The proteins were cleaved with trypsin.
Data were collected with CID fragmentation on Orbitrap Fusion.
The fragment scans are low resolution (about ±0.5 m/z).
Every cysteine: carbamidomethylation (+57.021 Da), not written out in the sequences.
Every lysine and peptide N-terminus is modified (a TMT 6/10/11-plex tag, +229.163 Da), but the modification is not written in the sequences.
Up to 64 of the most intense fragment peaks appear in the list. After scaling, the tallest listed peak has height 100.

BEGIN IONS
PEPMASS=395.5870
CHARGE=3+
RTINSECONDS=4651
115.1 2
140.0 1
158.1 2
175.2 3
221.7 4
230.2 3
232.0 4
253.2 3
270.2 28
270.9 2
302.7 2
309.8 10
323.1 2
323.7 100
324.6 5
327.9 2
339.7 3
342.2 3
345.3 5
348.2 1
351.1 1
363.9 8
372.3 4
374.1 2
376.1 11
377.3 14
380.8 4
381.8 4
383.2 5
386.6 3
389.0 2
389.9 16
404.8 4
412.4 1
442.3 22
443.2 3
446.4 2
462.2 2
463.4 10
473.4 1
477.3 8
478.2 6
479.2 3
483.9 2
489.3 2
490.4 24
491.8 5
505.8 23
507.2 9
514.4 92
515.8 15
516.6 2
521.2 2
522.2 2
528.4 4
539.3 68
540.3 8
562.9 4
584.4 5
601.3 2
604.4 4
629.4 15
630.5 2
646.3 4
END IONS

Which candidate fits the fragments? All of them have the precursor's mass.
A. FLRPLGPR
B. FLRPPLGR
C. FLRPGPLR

FLRPPLGR, candidate B. Matched b and y fragment ions: 13 for A, 16 for B and 13 for C.

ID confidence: very strong, 99%
Interpreted peaks:
158.1 → y(1)-NH3
175.2 → y(1)
221.7 → y(4)++
270.2 → y(5)++
323.7 → b(3)++
345.3 → y(3)
372.3 → b(4)++
377.3 → b(1)
389.9 → precursor-H2O+++
404.8 → y(7)++
442.3 → y(4)
443.2 → y(4) isotope
477.3 → b(6)++
490.4 → b(2)
505.8 → b(7)++
539.3 → y(5)
540.3 → y(5) isotope
629.4 → b(3)-NH3
630.5 → b(3)-NH3 isotope